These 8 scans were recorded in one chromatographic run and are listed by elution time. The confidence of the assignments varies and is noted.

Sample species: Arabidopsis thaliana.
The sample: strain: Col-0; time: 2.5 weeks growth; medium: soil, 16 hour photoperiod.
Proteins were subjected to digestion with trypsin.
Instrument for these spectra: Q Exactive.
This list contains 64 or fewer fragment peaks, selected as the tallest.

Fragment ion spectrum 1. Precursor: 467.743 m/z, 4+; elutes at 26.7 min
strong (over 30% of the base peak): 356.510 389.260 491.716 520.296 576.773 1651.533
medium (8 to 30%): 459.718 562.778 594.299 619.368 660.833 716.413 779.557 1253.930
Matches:
1. YKDDQKGM(+15.99)IGPVMITR (90%)
Share of listed intensity explained: 47%; Observed mass: 1866.943 Da
Assigned peaks: 520.296 is y4, 491.716 is b8++, 576.773 is b10++, 716.413 is y6, 619.368 is y5

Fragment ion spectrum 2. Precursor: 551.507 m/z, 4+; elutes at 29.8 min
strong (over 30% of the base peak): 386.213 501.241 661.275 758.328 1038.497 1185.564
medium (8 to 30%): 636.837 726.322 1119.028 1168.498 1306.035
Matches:
1. LM(+15.99)PDKKDFGYSFPC(+57.02)DGPGR (60%)
2. none of these (40%)
Observed mass: 2201.999 Da
Assigned peaks: 386.213 is y4, 501.241 is y5, 661.275 is y6, 758.328 is y7

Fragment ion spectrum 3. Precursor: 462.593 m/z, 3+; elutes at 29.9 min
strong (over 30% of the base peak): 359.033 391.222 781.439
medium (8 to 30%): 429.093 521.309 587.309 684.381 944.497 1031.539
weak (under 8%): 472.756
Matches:
1. VLAASYPYFAKR (90%)
Share of listed intensity explained: 74%; Observed mass: 1384.757 Da
Assigned peaks: 781.439 is y6, 391.222 is y6++, 684.381 is y5, 587.309 is y10++, 1031.539 is y8, 944.497 is y7, 472.756 is y7++

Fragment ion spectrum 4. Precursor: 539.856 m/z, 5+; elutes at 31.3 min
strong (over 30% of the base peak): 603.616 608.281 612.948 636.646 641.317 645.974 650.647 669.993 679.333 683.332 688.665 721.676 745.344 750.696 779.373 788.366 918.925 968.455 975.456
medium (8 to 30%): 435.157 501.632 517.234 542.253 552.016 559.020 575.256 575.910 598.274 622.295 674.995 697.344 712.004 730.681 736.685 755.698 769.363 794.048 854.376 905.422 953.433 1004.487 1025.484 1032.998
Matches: no reliable match
Observed mass: 2694.244 Da

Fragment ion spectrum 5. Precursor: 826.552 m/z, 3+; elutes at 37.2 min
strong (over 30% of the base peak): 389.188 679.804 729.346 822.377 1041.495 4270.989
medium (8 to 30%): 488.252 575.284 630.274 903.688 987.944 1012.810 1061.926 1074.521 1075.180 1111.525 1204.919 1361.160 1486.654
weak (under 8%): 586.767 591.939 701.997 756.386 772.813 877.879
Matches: unknown
Observed mass: 2476.634 Da

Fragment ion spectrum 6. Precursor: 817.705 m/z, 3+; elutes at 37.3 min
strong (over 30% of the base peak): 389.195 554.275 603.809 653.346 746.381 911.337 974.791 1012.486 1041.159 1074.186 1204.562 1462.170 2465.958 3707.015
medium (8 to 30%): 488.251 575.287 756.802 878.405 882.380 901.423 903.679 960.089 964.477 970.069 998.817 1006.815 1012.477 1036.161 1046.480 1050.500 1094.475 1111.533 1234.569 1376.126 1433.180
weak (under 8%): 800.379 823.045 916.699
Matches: unidentified
Observed mass: 2450.093 Da

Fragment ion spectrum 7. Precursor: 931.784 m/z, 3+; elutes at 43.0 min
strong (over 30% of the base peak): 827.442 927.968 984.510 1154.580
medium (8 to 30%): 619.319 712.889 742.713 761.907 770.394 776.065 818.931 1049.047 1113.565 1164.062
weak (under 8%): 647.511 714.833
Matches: none found
Observed mass: 2792.330 Da

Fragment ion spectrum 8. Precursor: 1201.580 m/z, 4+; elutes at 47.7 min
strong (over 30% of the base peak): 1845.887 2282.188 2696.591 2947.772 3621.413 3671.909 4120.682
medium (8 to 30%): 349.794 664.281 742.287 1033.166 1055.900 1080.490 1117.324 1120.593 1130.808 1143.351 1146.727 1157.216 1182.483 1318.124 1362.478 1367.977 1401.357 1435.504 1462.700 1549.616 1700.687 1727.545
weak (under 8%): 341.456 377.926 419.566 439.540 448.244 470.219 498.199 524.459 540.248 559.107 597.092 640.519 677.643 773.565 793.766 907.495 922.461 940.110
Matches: no peptide assigned
Observed mass: 4802.291 Da